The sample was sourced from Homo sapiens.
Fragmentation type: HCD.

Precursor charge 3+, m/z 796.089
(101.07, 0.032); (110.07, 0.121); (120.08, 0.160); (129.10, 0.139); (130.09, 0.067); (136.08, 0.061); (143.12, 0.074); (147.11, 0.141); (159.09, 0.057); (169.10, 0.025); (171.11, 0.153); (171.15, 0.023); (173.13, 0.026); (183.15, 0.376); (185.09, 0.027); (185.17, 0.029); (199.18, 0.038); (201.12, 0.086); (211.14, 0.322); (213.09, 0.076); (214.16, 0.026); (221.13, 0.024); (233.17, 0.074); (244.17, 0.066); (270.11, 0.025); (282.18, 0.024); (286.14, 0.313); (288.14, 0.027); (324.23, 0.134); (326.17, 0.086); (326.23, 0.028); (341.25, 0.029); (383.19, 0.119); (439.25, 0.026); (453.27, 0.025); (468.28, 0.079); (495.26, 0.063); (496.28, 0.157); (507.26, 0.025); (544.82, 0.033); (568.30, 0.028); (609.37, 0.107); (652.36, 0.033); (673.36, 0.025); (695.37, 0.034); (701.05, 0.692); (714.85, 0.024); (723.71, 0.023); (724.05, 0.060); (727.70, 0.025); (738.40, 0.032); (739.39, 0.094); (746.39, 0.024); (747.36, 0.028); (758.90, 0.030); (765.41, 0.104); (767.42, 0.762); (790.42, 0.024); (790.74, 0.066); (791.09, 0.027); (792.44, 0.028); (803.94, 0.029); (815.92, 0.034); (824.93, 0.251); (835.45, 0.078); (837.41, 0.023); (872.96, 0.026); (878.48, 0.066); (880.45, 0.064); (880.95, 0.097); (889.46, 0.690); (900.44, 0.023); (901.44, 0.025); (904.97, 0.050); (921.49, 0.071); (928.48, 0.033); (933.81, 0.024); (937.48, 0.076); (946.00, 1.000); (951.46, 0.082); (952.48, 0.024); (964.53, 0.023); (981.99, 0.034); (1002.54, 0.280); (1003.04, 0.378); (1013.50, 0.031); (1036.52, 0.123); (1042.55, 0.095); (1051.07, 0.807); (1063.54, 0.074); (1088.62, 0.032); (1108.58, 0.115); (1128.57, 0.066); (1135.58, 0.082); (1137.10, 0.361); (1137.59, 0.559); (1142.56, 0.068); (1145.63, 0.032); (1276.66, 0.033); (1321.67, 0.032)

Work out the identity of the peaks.
110.07: imm H | 143.12: a2 | 171.11: b2 | 183.15: PL-CO internal | 185.09: DP-CO internal | 211.14: PL internal | 213.09: DP internal | 270.11: GDP internal | 286.14: b3 | 324.23: PLL internal | 326.17: DPL internal | 383.19: b4 | 439.25: DPLL internal | 453.27: PLLE internal | 468.28: a5 | 495.26: y4 | 496.28: b5 | 544.82: y9(2+) | 609.37: b6 | 701.05: y18(3+) | 738.40: b7 | 739.39: y19(3+) | 758.90: y13-NH3(2+) | 765.41: y6 | 767.42: y13(2+) | 790.42: p-NH3(3+) | 815.92: y14-H2O(2+) | 824.93: y14(2+) | 878.48: y7 | 880.45: y15-H2O(2+) | 880.95: y15-NH3(2+) | 889.46: y15(2+) | 937.48: y16-NH3(2+) | 946.00: y16(2+) | 1002.54: y17(2+) | 1003.04: y17(2+) M+1 | 1042.55: y18-NH3(2+) | 1051.07: y18(2+) | 1088.62: y9 | 1108.58: y19(2+) | 1128.57: y20-NH3(2+) | 1137.10: y20(2+) | 1137.59: y20(2+) M+1 | 1145.63: y10

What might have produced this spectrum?
IGDPLLEDTRMGPLINRPHLE
Certainty: confident, 99%